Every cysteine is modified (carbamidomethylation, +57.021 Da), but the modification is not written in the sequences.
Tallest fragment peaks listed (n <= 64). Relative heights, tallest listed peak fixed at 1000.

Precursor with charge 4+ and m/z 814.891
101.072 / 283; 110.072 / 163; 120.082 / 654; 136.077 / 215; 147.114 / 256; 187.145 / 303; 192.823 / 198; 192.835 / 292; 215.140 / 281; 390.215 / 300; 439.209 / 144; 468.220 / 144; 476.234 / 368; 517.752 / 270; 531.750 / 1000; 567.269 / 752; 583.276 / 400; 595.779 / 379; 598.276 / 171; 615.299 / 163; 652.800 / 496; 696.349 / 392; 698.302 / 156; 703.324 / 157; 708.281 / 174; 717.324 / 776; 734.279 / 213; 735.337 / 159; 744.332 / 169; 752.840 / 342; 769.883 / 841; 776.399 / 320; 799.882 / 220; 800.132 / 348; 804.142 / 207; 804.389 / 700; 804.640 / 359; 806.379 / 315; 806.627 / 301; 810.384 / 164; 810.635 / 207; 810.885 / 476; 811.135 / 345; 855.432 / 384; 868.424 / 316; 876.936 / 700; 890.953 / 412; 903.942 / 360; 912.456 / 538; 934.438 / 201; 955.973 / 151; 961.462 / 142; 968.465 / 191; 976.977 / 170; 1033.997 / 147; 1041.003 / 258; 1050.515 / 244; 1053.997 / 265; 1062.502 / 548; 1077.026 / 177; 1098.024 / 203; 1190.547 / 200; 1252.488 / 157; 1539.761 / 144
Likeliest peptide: FGQGAHHAAGQAGNEAGRFGQ[+0.9840]GVHHGLSEGWK - 55% or FGQGAHHAAGQAGNEAGR[+0.9840]FGQGVHHGLSEGWK - 45%
Assigned peaks (top candidate):
101.072 / 283 Q immonium; 110.072 / 163 H immonium; 120.082 / 654 F immonium; 136.077 / 215 ?; 147.114 / 256 y_1+; 187.145 / 303 ?; 192.823 / 198 ?; 192.835 / 292 ?; 215.140 / 281 ?; 390.215 / 300 y_3+; 439.209 / 144 b_9++; 468.220 / 144 ?; 476.234 / 368 ?; 517.752 / 270 ?; 531.750 / 1000 b_11++; 567.269 / 752 b_12++; 583.276 / 400 ?; 595.779 / 379 b_13++; 598.276 / 171 b_6+; 615.299 / 163 ?; 652.800 / 496 b_14++; 696.349 / 392 ?; 698.302 / 156 ?; 703.324 / 157 b_22+++; 708.281 / 174 ?; 717.324 / 776 b_15++; 734.279 / 213 ?; 735.337 / 159 b_7+; 744.332 / 169 b_16-NH3++; 752.840 / 342 b_16++; 769.883 / 841 ?; 776.399 / 320 y_7+; 799.882 / 220 ?; 800.132 / 348 ?; 804.142 / 207 ?; 804.389 / 700 ?; 804.640 / 359 ?; 806.379 / 315 b_8+; 806.627 / 301 ?; 810.384 / 164 p-H2O++++; 810.635 / 207 p-NH3++++; 810.885 / 476 p-NH3++++ iso1; 811.135 / 345 p-NH3++++ iso2; 855.432 / 384 ?; 868.424 / 316 y_16-NH3++; 876.936 / 700 y_16++; 890.953 / 412 ?; 903.942 / 360 y_17-NH3++; 912.456 / 538 y_17++; 934.438 / 201 b_10+; 955.973 / 151 ?; 961.462 / 142 ?; 968.465 / 191 y_18-NH3++; 976.977 / 170 y_18++; 1033.997 / 147 y_19++; 1041.003 / 258 ?; 1050.515 / 244 y_9+; 1053.997 / 265 y_20-NH3++; 1062.502 / 548 b_11+; 1077.026 / 177 ?; 1098.024 / 203 y_21++; 1190.547 / 200 b_13+; 1252.488 / 157 ?; 1539.761 / 144 ?

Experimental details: The sample comes from Homo sapiens. Sample conditions: material: saliva; clinical group: healthy; fraction: 5. Peptides were generated by digestion with trypsin. Fragmented using HCD.